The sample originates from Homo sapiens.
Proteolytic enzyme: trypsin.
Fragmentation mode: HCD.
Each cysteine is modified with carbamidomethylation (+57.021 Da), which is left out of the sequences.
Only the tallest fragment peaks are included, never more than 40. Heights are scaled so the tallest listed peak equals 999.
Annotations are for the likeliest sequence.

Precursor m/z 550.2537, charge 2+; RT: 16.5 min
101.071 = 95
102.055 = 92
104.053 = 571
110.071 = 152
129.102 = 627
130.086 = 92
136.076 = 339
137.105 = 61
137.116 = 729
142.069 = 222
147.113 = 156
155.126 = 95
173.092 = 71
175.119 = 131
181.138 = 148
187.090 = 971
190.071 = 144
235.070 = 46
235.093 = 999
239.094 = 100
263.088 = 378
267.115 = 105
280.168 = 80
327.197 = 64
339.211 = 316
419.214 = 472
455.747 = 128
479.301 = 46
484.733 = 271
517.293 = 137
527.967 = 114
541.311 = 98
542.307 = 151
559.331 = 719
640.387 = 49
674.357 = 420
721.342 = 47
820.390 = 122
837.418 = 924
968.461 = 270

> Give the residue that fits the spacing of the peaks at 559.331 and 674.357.
The match is aspartate (D): gap 115.026, residue mass 115.027.

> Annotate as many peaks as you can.
m/z 101.071: Imm-Q
m/z 104.053: Imm-M
m/z 129.102: y1-H2O
m/z 130.086: y1-NH3
m/z 136.076: Imm-Y
m/z 147.113: y1
m/z 235.093: a2
m/z 263.088: b2
m/z 280.168: y4²⁺
m/z 419.214: y6²⁺
m/z 484.733: y7²⁺
m/z 542.307: y4-NH3
m/z 559.331: y4
m/z 674.357: y5
m/z 820.390: y6-NH3
m/z 837.418: y6
m/z 968.461: y7

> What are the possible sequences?
MMYDQRQK
How sure: confident, 99%
Also possible: none

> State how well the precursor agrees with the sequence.
Theoretical m/z 550.2548; mass error -2.0 ppm.

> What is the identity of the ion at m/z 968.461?
The ion y7 gives the peak at m/z 968.461; it corresponds to the last 7 residues (MYDQRQK), charge 1+.

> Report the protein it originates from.
Nuclear migration protein nudC (NUDC, Q9Y266), residues 290 to 297.

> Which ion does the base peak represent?
The ion at m/z 235.093 is a2, corresponding to the first 2 residues (MM), charge 1+, minus CO.